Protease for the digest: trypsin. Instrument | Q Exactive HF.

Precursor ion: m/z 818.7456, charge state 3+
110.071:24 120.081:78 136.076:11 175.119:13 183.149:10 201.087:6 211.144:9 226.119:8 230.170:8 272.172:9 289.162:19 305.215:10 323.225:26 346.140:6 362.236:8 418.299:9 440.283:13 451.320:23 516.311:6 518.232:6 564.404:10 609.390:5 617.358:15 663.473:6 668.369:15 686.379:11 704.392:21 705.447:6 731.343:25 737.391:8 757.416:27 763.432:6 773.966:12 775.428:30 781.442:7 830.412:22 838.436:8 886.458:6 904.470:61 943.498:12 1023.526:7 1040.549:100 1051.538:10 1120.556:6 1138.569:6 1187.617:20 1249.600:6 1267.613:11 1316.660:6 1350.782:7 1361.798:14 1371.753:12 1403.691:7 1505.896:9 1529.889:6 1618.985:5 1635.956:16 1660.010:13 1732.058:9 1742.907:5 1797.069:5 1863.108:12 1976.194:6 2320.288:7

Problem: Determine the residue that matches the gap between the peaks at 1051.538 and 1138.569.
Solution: Gap of 87.031 observed, consistent with residue mass 87.032 for serine (S).

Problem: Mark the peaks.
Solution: y1 at 175.119 | y2 at 289.162 | y4 at 518.232 | y6 at 731.343 | y7 at 830.412 | y8 at 943.498 | y9 at 1040.549 | y10 at 1187.617 | y11 at 1316.660 | y12 at 1403.691 | b1 at 362.236 | b3 at 516.311 | b4 at 617.358 | b5 at 704.392 | b6 at 775.428 | b7 at 904.470 | b8 at 1051.538 | b9 at 1138.569 | b10 at 1267.613 | y9-NH3 at 1023.526 | b5-H2O at 686.379 | b6-H2O at 757.416 | b7-H2O at 886.458 | b9-H2O at 1120.556 | b10-H2O at 1249.600 | PL-CO internal at 183.149 | AE internal at 201.087 | PL internal at 211.144 | immonium F at 120.081 | tag ion at 305.215

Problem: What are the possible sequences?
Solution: [TMTpro]-GPGTSAEFSEFPLVNVNDNR, 99%

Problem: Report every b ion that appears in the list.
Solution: b1, b3, b4, b5, b6, b7, b8, b9 and b10.